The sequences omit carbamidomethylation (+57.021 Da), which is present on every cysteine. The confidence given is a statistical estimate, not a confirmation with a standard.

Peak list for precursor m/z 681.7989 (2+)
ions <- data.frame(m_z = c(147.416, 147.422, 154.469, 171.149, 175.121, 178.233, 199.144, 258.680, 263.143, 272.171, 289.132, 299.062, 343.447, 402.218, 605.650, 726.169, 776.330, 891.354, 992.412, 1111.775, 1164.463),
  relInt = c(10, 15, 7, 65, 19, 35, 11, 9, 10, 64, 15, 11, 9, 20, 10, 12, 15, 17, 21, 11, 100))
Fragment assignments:
| m/z | ion |
|---|---|
| 175.12 | y1 |
| 776.33 | y6 |
| 891.35 | y7 |
| 992.41 | y8 |
| 1164.46 | y10 |
| 199.14 | b2 |
| 171.15 | a2 |
Sequences that fit: {"VVGDTDADDNWR": "90%"}
PTMs: none; Chemical formula: C56H83N17O23; Calculated monoisotopic mass: 1361.5848 Da; Precursor mass error: -1.1 ppm; Bonds covered: 5 of 11; Precursor neutral mass: 1361.583 Da

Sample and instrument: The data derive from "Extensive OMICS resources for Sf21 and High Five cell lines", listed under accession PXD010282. The study covers Spodoptera frugiperda and Trichoplusia ni. The sample: strain: High Five; material: cells; extract: tryptic peptides, high pH reversed-phase prefractionated; method: MaxQuant Andromeda peak list, HCD FTMS. The protease here was trypsin. Fragment peaks have been charge-reduced to 1+ wherever their charge could be determined.